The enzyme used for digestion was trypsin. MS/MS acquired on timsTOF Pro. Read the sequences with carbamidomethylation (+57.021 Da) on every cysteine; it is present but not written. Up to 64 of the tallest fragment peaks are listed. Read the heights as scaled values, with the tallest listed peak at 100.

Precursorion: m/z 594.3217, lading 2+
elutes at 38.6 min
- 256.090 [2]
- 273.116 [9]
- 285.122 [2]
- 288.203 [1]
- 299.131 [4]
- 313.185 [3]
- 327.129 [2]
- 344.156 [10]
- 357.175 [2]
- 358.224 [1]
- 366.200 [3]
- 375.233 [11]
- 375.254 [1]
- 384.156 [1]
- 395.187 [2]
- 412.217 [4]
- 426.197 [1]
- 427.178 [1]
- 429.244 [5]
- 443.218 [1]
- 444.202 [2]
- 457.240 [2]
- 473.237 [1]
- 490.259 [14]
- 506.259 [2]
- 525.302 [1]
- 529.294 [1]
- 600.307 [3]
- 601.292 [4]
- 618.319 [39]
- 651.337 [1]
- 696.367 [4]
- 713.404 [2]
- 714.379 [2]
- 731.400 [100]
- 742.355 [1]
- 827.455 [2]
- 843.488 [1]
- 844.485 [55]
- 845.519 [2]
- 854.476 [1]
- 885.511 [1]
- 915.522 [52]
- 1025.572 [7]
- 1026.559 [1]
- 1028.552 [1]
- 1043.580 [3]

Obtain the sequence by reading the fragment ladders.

A precursor at m/z 594.3217 with charge 2+ means a neutral mass of 1186.629 Da.

Here is the y series, read from the C-terminus and starting from water plus a proton (19.018):
y2 288.203: +269.185 = a gap consistent with L/I + R
y3 375.233: +87.030 = S
y4 490.259: +115.026 = D
y5 618.319: +128.060 = Q
y6 731.400: +113.081 = L/I
y7 844.485: +113.085 = L/I
y8 915.522: +71.037 = A
y9 1043.580: +128.058 = Q
Spacing between the final y ion and MH+: 144.06 = a gap consistent with G + S

b ions read from the N-terminal end; the starting point is a proton (1.007):
b? 273.116: +272.109 = a gap that this step does not resolve
b? 344.156: +71.040 = A
b? 457.240: +113.084 = L/I

Putting the steps together: [gap 144.06]QALLQDS[gap 269.185]. This is not a full sequence. Leu and Ile weigh the same, so both are written L.

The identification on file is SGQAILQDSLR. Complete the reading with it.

144.06 Da is SG, whose residues add up to 144.053.
269.185 Da is LR, whose residues add up to 269.185.
Peptide mass: 1186.631 Da (calculated).

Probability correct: 99%
Peaks accounted for: 256.090 = b(3)-NH3+, 273.116 = b(3)+, 288.203 = y(2)+, 313.185 = internal QAI, 327.129 = b(4)-NH3+, 344.156 = b(4)+, 357.175 = internal LQD, 366.200 = y(6)++, 375.233 = y(3)+, 429.244 = a(5)+, 457.240 = b(5)+, 473.237 = y(4)-NH3+, 490.259 = y(4)+, 600.307 = y(5)-H2O+, 601.292 = y(5)-NH3+, 618.319 = y(5)+, 714.379 = y(6)-NH3+, 731.400 = y(6)+, 827.455 = y(7)-NH3+, 844.485 = y(7)+, 915.522 = y(8)+, 1025.572 = y(9)-H2O+, 1026.559 = y(9)-NH3+, 1043.580 = y(9)+